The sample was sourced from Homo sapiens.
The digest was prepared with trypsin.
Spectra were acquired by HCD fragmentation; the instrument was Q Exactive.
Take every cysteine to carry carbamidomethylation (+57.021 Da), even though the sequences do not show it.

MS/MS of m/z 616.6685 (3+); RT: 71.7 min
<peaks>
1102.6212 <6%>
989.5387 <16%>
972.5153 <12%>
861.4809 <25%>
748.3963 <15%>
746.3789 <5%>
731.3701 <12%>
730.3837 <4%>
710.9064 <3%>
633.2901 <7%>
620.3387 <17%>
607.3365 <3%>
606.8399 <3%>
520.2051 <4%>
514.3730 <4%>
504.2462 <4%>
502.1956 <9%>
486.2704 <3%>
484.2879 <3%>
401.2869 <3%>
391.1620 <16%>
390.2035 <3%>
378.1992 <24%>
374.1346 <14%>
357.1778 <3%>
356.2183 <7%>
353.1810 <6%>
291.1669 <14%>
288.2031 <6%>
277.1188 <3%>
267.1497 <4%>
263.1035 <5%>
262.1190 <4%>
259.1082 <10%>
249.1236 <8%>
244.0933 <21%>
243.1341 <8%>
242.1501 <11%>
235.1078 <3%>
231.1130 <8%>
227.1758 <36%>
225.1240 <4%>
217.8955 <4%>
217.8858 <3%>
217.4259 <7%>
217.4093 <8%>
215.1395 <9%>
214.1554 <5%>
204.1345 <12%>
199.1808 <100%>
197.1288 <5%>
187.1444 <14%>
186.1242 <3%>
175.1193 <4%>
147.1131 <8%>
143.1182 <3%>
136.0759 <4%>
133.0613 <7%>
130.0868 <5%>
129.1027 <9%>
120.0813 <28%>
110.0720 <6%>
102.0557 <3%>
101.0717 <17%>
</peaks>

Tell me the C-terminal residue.
Lysine, written K.

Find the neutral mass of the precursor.
The calculation (m/z − 1.00728) × 3 returns 1846.984 Da.

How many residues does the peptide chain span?
Length: 15 residues.

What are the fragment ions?
ion	m/z
y1 +K	147.1131
y2 +G	204.1345
y3 +S	291.1669
y4 +S	378.1992
y5 +K[GG]	620.3387
y6 +Q	748.3963
y7 +L	861.4809
y8 +Q	989.5387
y9 +L	1102.6212
b2 +LL	227.1758
b3 +E	356.2183
b6 +FDQ	746.3789
y1-H2O	129.1027
y1-NH3	130.0868
y2-H2O	186.1242
y6-H2O	730.3837
y6-NH3	731.3701
y8-NH3	972.5153
y8-H2O++	486.2704
y10-H2O++	606.8399
y10-NH3++	607.3365
a2	199.1808
QL-CO internal	214.1554
LE-CO internal	215.1395
LE-H2O internal	225.1240
FD-CO internal	235.1078
QL internal	242.1501
LE internal	243.1341
DQ internal	244.0933
EF-CO internal	249.1236
EF-H2O internal	259.1082
FD internal	263.1035
EF internal	277.1188
DQL internal	357.1778
LEF internal	390.2035
FDQ internal	391.1620
LQK[GG] internal	484.2879
FDQL internal	504.2462
EFDQ internal	520.2051
immonium Q	101.0717
immonium E	102.0557
immonium F	120.0813

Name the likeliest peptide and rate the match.
LLEFDQLQLQK[GG]SSGK
Estimated probability: 99%

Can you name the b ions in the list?
b2, b3 and b6.

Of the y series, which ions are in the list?
y1, y2, y3, y4, y5, y6, y7, y8 and y9.